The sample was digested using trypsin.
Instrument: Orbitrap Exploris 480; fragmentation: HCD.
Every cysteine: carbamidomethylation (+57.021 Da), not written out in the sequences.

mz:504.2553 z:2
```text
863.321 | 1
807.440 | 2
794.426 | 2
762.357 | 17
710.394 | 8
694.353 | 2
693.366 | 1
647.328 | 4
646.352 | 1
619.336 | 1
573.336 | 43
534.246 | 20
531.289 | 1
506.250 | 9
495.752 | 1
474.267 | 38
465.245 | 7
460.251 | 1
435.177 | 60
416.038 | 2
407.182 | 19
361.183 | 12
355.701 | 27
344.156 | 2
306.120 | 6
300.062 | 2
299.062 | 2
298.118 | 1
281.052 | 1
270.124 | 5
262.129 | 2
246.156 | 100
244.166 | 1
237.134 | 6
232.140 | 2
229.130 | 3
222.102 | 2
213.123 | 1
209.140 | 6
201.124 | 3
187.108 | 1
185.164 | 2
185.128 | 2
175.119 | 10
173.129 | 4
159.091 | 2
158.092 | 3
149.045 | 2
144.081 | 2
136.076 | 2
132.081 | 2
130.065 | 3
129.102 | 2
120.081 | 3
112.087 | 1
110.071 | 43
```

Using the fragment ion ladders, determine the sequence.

Charge 2+ and m/z 504.2553 put the neutral mass of the precursor at 1006.496 Da.

The y ladder begins at 19.018 (water plus a proton) and is read from the C-terminus:
y1 175.119: +156.101 = R
y2 246.156: +71.037 = A
y3 361.183: +115.027 = D
y4 474.267: +113.084 = L/I
y5 573.336: +99.069 = V
y6 710.394: +137.058 = H
From the last y ion up to MH+: 297.11 = a gap, perhaps C(+57.02) + H

Beginning at a proton (1.007), read the b ions from the N-terminus:
b(n) 298.118: +297.111 = a stretch that the mass alone does not identify
b(n) 435.177: +137.059 = H
b(n) 534.246: +99.069 = V
b(n) 647.328: +113.082 = L/I
b(n) 762.357: +115.029 = D
From the last b ion up to MH+ less water: 227.14 = a gap, perhaps A + R, or L/I + N, or Q + V

Partial sequence: <297.111>HVLDAR. Mass does not tell L from I, so L stands for either.

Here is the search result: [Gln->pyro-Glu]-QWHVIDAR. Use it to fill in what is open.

297.111 Da is [Gln->pyro-Glu]-QW, whose residues add up to 297.111.
The peptide's calculated mass is 1006.498 Da.

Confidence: high
Fragment assignments:
110.07,H immonium
112.09,R-NH3 immonium
158.09,y1-NH3
159.09,W immonium
175.12,y1
209.14,internal HV-CO
229.13,y2-NH3
237.13,internal HV
246.16,y2
270.12,a2
298.12,b2
344.16,y3-NH3
355.70,y6^2
361.18,y3
407.18,a3
435.18,b3
465.25,internal HVID
474.27,y4
506.25,a4
534.25,b4
573.34,y5
619.34,a5
647.33,b5
693.37,y6-NH3
710.39,y6
762.36,b6